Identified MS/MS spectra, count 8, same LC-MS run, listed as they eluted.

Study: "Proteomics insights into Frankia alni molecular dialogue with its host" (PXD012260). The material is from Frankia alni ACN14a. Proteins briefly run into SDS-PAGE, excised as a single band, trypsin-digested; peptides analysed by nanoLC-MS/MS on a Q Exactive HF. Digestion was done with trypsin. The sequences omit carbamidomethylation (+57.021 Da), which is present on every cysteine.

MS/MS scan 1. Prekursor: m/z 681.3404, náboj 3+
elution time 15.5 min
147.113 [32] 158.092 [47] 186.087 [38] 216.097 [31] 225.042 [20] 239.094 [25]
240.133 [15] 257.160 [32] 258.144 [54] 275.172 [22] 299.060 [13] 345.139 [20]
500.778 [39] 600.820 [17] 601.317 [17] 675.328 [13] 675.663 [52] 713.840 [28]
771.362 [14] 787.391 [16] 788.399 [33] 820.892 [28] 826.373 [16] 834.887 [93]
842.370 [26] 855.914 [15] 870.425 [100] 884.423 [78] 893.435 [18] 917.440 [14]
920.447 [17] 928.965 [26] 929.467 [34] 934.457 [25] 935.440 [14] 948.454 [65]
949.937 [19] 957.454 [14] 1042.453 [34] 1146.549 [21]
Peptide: NAANAERDAELRDNQVQK
Posterior probability: 90%
Alternatives: nothing close
Calculated monoisotopic mass: 2040.9937 Da
Peak identities:
147.113 [32] [y1] 158.092 [47] [a2] 186.087 [38] [b2] 216.097 [31] [n/a] 225.042 [20] [n/a] 239.094 [25] [n/a]
240.133 [15] [n/a] 257.160 [32] [y2-H2O] 258.144 [54] [y2-NH3] 275.172 [22] [y2] 299.060 [13] [n/a] 345.139 [20] [n/a]
500.778 [39] [y8²⁺] 600.820 [17] [y10²⁺] 601.317 [17] [y10²⁺ iso1] 675.328 [13] [parent-H2O³⁺] 675.663 [52] [parent-NH3³⁺] 713.840 [28] [b13²⁺]
771.362 [14] [n/a] 787.391 [16] [n/a] 788.399 [33] [n/a] 820.892 [28] [n/a] 826.373 [16] [b15-NH3²⁺] 834.887 [93] [b15²⁺]
842.370 [26] [b8] 855.914 [15] [n/a] 870.425 [100] [n/a] 884.423 [78] [b16²⁺] 893.435 [18] [n/a] 917.440 [14] [n/a]
920.447 [17] [y16-NH3²⁺] 928.965 [26] [y16²⁺] 929.467 [34] [y16²⁺ iso1] 934.457 [25] [n/a] 935.440 [14] [n/a] 948.454 [65] [b17²⁺]
949.937 [19] [n/a] 957.454 [14] [n/a] 1042.453 [34] [b10] 1146.549 [21] [n/a]

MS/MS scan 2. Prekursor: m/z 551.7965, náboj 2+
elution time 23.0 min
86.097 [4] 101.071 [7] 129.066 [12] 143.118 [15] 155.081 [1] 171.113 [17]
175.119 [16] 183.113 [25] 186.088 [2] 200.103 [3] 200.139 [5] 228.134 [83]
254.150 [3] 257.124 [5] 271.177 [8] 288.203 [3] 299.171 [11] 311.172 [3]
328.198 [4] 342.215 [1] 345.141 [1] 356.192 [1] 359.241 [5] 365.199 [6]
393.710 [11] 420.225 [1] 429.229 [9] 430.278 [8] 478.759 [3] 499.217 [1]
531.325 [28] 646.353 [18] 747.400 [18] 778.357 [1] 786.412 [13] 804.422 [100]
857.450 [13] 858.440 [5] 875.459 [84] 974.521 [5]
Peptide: GAVAGTDTAAIR
Posterior probability: 99%
Alternatives: nothing close
Calculated monoisotopic mass: 1101.5778 Da
Peak identities:
86.097 [4] [imm. L/I] 101.071 [7] [a2] 129.066 [12] [b2] 143.118 [15] [int. AV-CO] 155.081 [1] [n/a] 171.113 [17] [int. AV]
175.119 [16] [y1] 183.113 [25] [n/a] 186.088 [2] [n/a] 200.103 [3] [n/a] 200.139 [5] [a3] 228.134 [83] [b3]
254.150 [3] [n/a] 257.124 [5] [n/a] 271.177 [8] [y2-NH3] 288.203 [3] [y2] 299.171 [11] [b4] 311.172 [3] [n/a]
328.198 [4] [a5] 342.215 [1] [y3-NH3] 345.141 [1] [int. AGTD] 356.192 [1] [b5] 359.241 [5] [y3] 365.199 [6] [y7-H2O²⁺]
393.710 [11] [y8-H2O²⁺] 420.225 [1] [n/a] 429.229 [9] [y9-H2O²⁺] 430.278 [8] [y4] 478.759 [3] [y10-H2O²⁺] 499.217 [1] [n/a]
531.325 [28] [y5] 646.353 [18] [y6] 747.400 [18] [y7] 778.357 [1] [n/a] 786.412 [13] [y8-H2O] 804.422 [100] [y8]
857.450 [13] [y9-H2O] 858.440 [5] [y9-NH3] 875.459 [84] [y9] 974.521 [5] [y10]

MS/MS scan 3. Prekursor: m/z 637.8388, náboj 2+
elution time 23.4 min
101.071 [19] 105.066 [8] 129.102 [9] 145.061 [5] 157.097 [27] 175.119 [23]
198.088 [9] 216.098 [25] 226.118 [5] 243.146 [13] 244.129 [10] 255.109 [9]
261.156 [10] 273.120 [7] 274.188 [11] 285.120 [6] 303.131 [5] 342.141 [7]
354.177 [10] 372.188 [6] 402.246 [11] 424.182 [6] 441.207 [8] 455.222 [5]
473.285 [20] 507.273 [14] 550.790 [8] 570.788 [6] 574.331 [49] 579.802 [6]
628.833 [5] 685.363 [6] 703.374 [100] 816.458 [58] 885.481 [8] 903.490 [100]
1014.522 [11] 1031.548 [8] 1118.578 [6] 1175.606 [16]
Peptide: VGSQSIETAQVR
Posterior probability: 99%
Alternatives: nothing close
Calculated monoisotopic mass: 1273.6626 Da
Peak identities:
101.071 [19] [imm. Q] 105.066 [8] [n/a] 129.102 [9] [a2] 145.061 [5] [int. GS] 157.097 [27] [b2] 175.119 [23] [y1]
198.088 [9] [int. SQ-H2O] 216.098 [25] [int. SQ] 226.118 [5] [b3-H2O] 243.146 [13] [n/a] 244.129 [10] [b3] 255.109 [9] [int. GSQ-H2O]
261.156 [10] [n/a] 273.120 [7] [int. GSQ] 274.188 [11] [y2] 285.120 [6] [int. SQS-H2O] 303.131 [5] [int. SQS] 342.141 [7] [n/a]
354.177 [10] [b4-H2O] 372.188 [6] [b4] 402.246 [11] [y3] 424.182 [6] [n/a] 441.207 [8] [b5-H2O] 455.222 [5] [n/a]
473.285 [20] [y4] 507.273 [14] [y9-H2O²⁺] 550.790 [8] [y10-H2O²⁺] 570.788 [6] [n/a] 574.331 [49] [y5] 579.802 [6] [n/a]
628.833 [5] [parent-H2O²⁺] 685.363 [6] [y6-H2O] 703.374 [100] [y6] 816.458 [58] [y7] 885.481 [8] [y8-H2O] 903.490 [100] [y8]
1014.522 [11] [y9-NH3] 1031.548 [8] [y9] 1118.578 [6] [y10] 1175.606 [16] [y11]

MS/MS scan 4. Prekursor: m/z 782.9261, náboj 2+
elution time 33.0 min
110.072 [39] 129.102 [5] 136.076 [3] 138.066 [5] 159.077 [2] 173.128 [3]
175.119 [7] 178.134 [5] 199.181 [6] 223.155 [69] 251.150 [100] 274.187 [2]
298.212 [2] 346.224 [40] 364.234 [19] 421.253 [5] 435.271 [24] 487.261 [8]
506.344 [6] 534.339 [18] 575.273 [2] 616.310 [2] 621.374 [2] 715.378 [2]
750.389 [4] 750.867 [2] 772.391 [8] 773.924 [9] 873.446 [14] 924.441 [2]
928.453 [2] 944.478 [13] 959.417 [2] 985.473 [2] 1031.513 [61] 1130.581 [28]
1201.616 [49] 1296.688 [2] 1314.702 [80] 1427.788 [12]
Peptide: HLLAVSATGVEASGPR
Posterior probability: 99%
Alternatives: nothing close
Calculated monoisotopic mass: 1563.8369 Da
Peak identities:
110.072 [39] [imm. H] 129.102 [5] [n/a] 136.076 [3] [n/a] 138.066 [5] [n/a] 159.077 [2] [int. SA] 173.128 [3] [n/a]
175.119 [7] [y1] 178.134 [5] [n/a] 199.181 [6] [n/a] 223.155 [69] [a2] 251.150 [100] [b2] 274.187 [2] [n/a]
298.212 [2] [int. LLA] 346.224 [40] [b3-H2O] 364.234 [19] [b3] 421.253 [5] [n/a] 435.271 [24] [b4] 487.261 [8] [y5]
506.344 [6] [a5] 534.339 [18] [b5] 575.273 [2] [n/a] 616.310 [2] [y6] 621.374 [2] [b6] 715.378 [2] [y7]
750.389 [4] [n/a] 750.867 [2] [n/a] 772.391 [8] [y8] 773.924 [9] [parent-H2O²⁺] 873.446 [14] [y9] 924.441 [2] [n/a]
928.453 [2] [n/a] 944.478 [13] [y10] 959.417 [2] [n/a] 985.473 [2] [n/a] 1031.513 [61] [y11] 1130.581 [28] [y12]
1201.616 [49] [y13] 1296.688 [2] [y14-H2O] 1314.702 [80] [y14] 1427.788 [12] [y15]

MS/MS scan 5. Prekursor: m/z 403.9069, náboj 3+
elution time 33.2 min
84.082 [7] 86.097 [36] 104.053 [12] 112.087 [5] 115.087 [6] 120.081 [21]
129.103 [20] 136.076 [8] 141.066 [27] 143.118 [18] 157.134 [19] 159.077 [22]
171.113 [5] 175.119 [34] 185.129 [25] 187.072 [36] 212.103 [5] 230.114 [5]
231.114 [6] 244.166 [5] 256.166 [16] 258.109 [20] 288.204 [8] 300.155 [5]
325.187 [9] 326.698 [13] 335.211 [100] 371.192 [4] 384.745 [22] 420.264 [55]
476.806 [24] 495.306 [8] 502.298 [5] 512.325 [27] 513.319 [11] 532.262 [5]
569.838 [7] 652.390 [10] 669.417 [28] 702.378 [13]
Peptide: ADALAVPAGLRR
Posterior probability: 99%
Alternatives: nothing close
Calculated monoisotopic mass: 1208.6990 Da
Peak identities:
84.082 [7] [n/a] 86.097 [36] [imm. L/I] 104.053 [12] [n/a] 112.087 [5] [imm. R-NH3] 115.087 [6] [n/a] 120.081 [21] [n/a]
129.103 [20] [n/a] 136.076 [8] [n/a] 141.066 [27] [n/a] 143.118 [18] [int. AV-CO] 157.134 [19] [int. AL-CO] 159.077 [22] [a2]
171.113 [5] [int. AV] 175.119 [34] [y1] 185.129 [25] [int. AL] 187.072 [36] [b2] 212.103 [5] [n/a] 230.114 [5] [a3]
231.114 [6] [n/a] 244.166 [5] [n/a] 256.166 [16] [int. ALA] 258.109 [20] [b3] 288.204 [8] [n/a] 300.155 [5] [int. DAL]
325.187 [9] [int. VPAG] 326.698 [13] [y6-NH3²⁺] 335.211 [100] [y6²⁺] 371.192 [4] [b4] 384.745 [22] [y7²⁺] 420.264 [55] [y8²⁺]
476.806 [24] [y9²⁺] 495.306 [8] [int. PAGLR] 502.298 [5] [n/a] 512.325 [27] [y10²⁺] 513.319 [11] [n/a] 532.262 [5] [n/a]
569.838 [7] [y11²⁺] 652.390 [10] [y6-NH3] 669.417 [28] [y6] 702.378 [13] [n/a]

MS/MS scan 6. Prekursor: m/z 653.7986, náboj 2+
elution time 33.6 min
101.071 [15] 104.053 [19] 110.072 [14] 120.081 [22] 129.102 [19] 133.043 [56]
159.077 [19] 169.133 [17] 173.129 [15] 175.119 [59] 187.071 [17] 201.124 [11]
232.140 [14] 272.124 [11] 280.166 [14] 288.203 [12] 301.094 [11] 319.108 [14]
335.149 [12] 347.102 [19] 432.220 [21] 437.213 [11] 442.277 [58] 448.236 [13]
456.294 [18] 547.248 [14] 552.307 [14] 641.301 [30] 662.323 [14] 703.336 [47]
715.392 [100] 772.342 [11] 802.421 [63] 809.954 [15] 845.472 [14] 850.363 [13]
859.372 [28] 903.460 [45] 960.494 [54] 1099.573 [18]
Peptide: DACGTSPGLLCR
Posterior probability: 99%
Alternatives: nothing close
Calculated monoisotopic mass: 1305.5806 Da
Peak identities:
101.071 [15] [n/a] 104.053 [19] [n/a] 110.072 [14] [n/a] 120.081 [22] [n/a] 129.102 [19] [n/a] 133.043 [56] [imm. C(cam)]
159.077 [19] [a2] 169.133 [17] [n/a] 173.129 [15] [n/a] 175.119 [59] [y1] 187.071 [17] [b2] 201.124 [11] [n/a]
232.140 [14] [n/a] 272.124 [11] [n/a] 280.166 [14] [n/a] 288.203 [12] [n/a] 301.094 [11] [n/a] 319.108 [14] [a3]
335.149 [12] [y2] 347.102 [19] [b3] 432.220 [21] [n/a] 437.213 [11] [n/a] 442.277 [58] [n/a] 448.236 [13] [y3]
456.294 [18] [n/a] 547.248 [14] [n/a] 552.307 [14] [n/a] 641.301 [30] [n/a] 662.323 [14] [n/a] 703.336 [47] [n/a]
715.392 [100] [y6] 772.342 [11] [n/a] 802.421 [63] [y7] 809.954 [15] [n/a] 845.472 [14] [n/a] 850.363 [13] [n/a]
859.372 [28] [n/a] 903.460 [45] [n/a] 960.494 [54] [y9] 1099.573 [18] [n/a]

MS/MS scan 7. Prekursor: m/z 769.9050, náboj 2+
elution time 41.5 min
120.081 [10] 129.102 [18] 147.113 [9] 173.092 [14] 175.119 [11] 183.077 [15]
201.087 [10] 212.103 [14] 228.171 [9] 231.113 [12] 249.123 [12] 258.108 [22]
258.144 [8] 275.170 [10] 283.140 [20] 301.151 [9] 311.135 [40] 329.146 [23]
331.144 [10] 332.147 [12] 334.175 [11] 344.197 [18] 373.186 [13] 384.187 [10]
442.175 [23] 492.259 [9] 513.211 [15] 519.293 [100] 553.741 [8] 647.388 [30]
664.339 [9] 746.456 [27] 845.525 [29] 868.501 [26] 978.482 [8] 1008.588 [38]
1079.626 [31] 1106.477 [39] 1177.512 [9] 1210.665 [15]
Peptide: EAGAMAYVVKPFQK
Posterior probability: 99%
Alternatives: nothing close
Calculated monoisotopic mass: 1537.7963 Da
Peak identities:
120.081 [10] [imm. F] 129.102 [18] [y1-H2O] 147.113 [9] [y1] 173.092 [14] [a2] 175.119 [11] [n/a] 183.077 [15] [b2-H2O]
201.087 [10] [b2] 212.103 [14] [n/a] 228.171 [9] [int. VK] 231.113 [12] [n/a] 249.123 [12] [n/a] 258.108 [22] [b3]
258.144 [8] [y2-NH3] 275.170 [10] [y2] 283.140 [20] [n/a] 301.151 [9] [a4] 311.135 [40] [b4-H2O] 329.146 [23] [b4]
331.144 [10] [int. AGAM] 332.147 [12] [n/a] 334.175 [11] [int. AYV] 344.197 [18] [n/a] 373.186 [13] [int. PFQ] 384.187 [10] [n/a]
442.175 [23] [b5-H2O] 492.259 [9] [n/a] 513.211 [15] [b6-H2O] 519.293 [100] [y4] 553.741 [8] [n/a] 647.388 [30] [y5]
664.339 [9] [n/a] 746.456 [27] [y6] 845.525 [29] [y7] 868.501 [26] [n/a] 978.482 [8] [n/a] 1008.588 [38] [y8]
1079.626 [31] [y9] 1106.477 [39] [n/a] 1177.512 [9] [n/a] 1210.665 [15] [y10]

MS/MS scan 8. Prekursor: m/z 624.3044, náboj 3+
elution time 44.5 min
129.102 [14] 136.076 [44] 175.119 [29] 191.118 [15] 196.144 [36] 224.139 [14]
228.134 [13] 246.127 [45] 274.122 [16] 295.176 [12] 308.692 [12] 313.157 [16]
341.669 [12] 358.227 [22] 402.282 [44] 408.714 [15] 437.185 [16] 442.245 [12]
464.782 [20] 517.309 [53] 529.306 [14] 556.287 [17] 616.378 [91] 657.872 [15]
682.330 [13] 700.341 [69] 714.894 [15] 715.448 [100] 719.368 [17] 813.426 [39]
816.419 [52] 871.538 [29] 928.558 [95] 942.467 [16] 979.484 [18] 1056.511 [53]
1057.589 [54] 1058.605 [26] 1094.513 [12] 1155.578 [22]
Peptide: CLYLNLDYPSAEREK
Posterior probability: 90%
Alternatives: nothing close
Calculated monoisotopic mass: 1869.8931 Da
Peak identities:
129.102 [14] [y1-H2O] 136.076 [44] [imm. Y] 175.119 [29] [n/a] 191.118 [15] [n/a] 196.144 [36] [n/a] 224.139 [14] [n/a]
228.134 [13] [n/a] 246.127 [45] [a2] 274.122 [16] [b2] 295.176 [12] [n/a] 308.692 [12] [n/a] 313.157 [16] [n/a]
341.669 [12] [n/a] 358.227 [22] [n/a] 402.282 [44] [n/a] 408.714 [15] [y7²⁺] 437.185 [16] [b3] 442.245 [12] [n/a]
464.782 [20] [n/a] 517.309 [53] [n/a] 529.306 [14] [n/a] 556.287 [17] [n/a] 616.378 [91] [n/a] 657.872 [15] [n/a]
682.330 [13] [n/a] 700.341 [69] [n/a] 714.894 [15] [n/a] 715.448 [100] [n/a] 719.368 [17] [y6] 813.426 [39] [n/a]
816.419 [52] [y7] 871.538 [29] [n/a] 928.558 [95] [n/a] 942.467 [16] [n/a] 979.484 [18] [y8] 1056.511 [53] [n/a]
1057.589 [54] [n/a] 1058.605 [26] [n/a] 1094.513 [12] [y9] 1155.578 [22] [n/a]